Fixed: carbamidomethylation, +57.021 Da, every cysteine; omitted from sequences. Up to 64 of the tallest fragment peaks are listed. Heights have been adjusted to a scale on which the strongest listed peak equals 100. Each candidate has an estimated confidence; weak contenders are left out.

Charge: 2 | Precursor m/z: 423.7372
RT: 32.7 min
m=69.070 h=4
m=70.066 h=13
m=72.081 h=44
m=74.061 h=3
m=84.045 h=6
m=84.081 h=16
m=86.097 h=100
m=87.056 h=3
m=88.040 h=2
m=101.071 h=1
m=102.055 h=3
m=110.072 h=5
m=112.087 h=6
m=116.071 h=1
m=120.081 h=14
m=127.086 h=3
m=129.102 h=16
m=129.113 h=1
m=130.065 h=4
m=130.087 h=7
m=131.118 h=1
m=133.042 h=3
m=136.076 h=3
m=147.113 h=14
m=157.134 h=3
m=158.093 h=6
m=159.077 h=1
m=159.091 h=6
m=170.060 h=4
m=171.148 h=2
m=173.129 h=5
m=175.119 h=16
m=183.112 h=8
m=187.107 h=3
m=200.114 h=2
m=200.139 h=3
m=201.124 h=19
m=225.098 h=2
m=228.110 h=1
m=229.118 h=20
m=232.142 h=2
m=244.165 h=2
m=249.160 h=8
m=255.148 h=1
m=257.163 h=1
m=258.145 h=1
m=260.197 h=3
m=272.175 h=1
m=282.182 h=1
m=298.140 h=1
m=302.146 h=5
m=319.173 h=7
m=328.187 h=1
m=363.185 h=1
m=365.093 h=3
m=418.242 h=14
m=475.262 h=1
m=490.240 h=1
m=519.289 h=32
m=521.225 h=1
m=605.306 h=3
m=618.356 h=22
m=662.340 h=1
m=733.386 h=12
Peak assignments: 72.081: imm(V) | 74.061: imm(T) | 86.097: imm(L/I) | 88.040: imm(D) | 112.087: imm(R-NH3) | 129.113: imm(R) | 158.093: y1-NH3 | 175.119: y1 | 187.107: int. VS | 201.124: a2 | 229.118: b2 | 232.142: y2 | 302.146: y3-NH3 | 319.173: y3 | 328.187: b3 | 418.242: y4 | 519.289: y5 | 618.356: y6 | 733.386: y7
Sequence: IDVTVSGR (secure)
Chemical formula: C35H63N11O13; Theoretical neutral mass: 845.4607 Da; Mass error: -1.0 ppm; Intensity explained: 63%; Measured neutral mass: 845.460 Da

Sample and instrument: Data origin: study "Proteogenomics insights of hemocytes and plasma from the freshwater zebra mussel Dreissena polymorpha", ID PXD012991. Derived from Dreissena polymorpha. Protease for the digest: trypsin. The instrument was Q Exactive.